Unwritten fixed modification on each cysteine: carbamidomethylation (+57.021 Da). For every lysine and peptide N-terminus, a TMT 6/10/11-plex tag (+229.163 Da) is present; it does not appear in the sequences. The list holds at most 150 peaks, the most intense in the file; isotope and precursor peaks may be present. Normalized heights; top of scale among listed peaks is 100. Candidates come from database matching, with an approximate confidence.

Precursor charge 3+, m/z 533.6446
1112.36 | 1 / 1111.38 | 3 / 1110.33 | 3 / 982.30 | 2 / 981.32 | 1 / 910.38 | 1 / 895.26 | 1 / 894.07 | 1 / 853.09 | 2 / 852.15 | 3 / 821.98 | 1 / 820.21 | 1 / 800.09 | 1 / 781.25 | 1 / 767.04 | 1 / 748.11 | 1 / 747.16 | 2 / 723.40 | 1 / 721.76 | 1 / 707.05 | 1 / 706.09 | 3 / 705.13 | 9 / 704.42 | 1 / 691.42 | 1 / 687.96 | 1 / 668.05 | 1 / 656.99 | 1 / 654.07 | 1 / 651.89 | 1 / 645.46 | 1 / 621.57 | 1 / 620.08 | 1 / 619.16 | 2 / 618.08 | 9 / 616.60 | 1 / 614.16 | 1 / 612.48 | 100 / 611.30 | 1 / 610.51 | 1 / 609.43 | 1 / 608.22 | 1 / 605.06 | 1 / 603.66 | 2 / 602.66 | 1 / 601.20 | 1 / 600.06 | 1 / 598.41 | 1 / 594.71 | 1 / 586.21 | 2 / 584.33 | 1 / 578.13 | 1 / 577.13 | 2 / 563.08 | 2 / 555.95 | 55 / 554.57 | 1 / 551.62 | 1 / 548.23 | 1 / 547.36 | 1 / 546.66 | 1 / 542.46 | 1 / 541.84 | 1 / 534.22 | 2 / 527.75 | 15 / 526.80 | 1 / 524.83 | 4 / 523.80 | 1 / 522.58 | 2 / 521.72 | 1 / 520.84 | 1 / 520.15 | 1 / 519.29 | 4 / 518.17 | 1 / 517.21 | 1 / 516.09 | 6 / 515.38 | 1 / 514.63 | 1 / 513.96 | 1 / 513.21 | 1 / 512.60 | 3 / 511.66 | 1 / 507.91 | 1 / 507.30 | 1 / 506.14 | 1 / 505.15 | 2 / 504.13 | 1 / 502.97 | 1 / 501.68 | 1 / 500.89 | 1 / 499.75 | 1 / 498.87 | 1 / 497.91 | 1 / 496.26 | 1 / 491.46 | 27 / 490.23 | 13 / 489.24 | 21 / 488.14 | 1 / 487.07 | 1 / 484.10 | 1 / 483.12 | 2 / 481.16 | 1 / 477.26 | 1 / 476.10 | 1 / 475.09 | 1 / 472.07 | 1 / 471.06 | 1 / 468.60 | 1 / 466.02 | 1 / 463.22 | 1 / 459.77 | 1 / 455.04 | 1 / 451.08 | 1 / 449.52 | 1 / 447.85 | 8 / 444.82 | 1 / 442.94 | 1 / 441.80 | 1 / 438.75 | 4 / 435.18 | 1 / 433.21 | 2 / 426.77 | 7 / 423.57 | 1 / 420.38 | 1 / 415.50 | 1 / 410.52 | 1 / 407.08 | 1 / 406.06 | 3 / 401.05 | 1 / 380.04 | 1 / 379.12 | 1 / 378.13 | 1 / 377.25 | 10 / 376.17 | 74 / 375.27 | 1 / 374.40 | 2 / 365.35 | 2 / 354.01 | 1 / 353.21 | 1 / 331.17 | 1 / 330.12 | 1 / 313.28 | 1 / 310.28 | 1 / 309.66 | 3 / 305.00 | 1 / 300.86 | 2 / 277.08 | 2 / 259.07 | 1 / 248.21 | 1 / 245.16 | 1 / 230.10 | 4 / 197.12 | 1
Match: FSLQFEELK
Probability correct: 0.99
Runners-up: nothing close
PTMs: only the fixed ones
Chemical formula: C70[13C]8H121N13[15N]2O20
Calculated mass: 1597.9121 Da
Mass error: -0.1 ppm
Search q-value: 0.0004
Residues the ladder does not order: F1-Q4
Fragment annotation: 612.48 b8(2+), 376.17 y1, 555.95 b7(2+), 491.46 b6(2+), 489.24 y2, 527.75 p-H2O(3+), 377.25 y1+i, 618.08 y3, 705.13 b4, 447.85 y5(2+), 426.77 b5(2+), 438.75 y5-H2O(2+), 1110.33 b7, 706.09 b4+i, 1111.38 b7+i, 852.15 b5, 309.66 y3(2+), 619.16 y3+i, 374.40 y4(2+)

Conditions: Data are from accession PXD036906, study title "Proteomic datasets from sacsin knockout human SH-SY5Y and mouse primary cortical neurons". The sample is from Mus musculus. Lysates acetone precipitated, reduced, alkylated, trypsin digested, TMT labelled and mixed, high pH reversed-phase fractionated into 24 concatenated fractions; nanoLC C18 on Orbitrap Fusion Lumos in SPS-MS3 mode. Protein cleavage by trypsin. Fragmented by CID. The fragment scans are low resolution (about ±0.5 m/z).